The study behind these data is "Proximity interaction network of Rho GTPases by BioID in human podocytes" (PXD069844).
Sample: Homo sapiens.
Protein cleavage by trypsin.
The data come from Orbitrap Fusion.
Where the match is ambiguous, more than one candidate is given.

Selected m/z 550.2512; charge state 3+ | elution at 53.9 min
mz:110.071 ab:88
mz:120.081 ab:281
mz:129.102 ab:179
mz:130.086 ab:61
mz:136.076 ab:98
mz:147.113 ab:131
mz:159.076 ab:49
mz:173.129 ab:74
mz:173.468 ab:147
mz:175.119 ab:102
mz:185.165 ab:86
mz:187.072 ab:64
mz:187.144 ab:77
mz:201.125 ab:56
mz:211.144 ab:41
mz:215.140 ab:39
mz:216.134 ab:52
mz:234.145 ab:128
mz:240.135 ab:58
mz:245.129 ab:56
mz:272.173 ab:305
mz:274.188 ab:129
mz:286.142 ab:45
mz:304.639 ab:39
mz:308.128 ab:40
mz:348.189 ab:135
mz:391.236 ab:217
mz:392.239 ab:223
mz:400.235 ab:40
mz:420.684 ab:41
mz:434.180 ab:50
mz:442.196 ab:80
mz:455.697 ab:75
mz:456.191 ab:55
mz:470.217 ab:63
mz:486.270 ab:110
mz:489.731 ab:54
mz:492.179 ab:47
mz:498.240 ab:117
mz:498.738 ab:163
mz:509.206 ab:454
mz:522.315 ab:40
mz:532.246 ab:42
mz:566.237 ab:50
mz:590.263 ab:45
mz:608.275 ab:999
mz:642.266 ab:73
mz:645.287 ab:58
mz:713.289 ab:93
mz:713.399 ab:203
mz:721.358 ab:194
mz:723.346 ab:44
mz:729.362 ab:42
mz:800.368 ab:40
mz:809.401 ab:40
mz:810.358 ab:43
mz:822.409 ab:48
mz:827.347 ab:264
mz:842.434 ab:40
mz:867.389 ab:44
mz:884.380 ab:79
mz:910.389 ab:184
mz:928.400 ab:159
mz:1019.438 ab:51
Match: FNAHGDANTIVC[+58.0055]NSK, 0.99
Molecular formula: C68H105N21O25S
Calculated mass: 1647.7311 Da
Precursor error: +0.4 ppm
Backbone bonds with an ion: 9 of 14
Organism: Homo sapiens
Measured neutral mass: 1647.732 Da
Interpreted peaks: 608.28 = y5+, 509.21 = y4+, 120.08 = F immonium, 827.35 = b8+, 721.36 = y6+, 910.39 = b9-H2O+, 129.10 = y1-H2O+, 928.40 = b9+, 348.19 = y3+, 147.11 = y1+, 234.15 = y2+, 110.07 = H immonium, 187.14 = int. TI-CO, 455.70 = b9-H2O++, 642.27 = b6+, 187.07 = int. DA, 470.22 = b4+, 130.09 = y1-NH3+, 456.19 = b9-NH3++, 216.13 = y2-H2O+, 159.08 = int. DA-CO, 822.41 = y7+, 492.18 = y4-NH3+, 590.26 = y11++, 304.64 = y5++, 215.14 = int. TI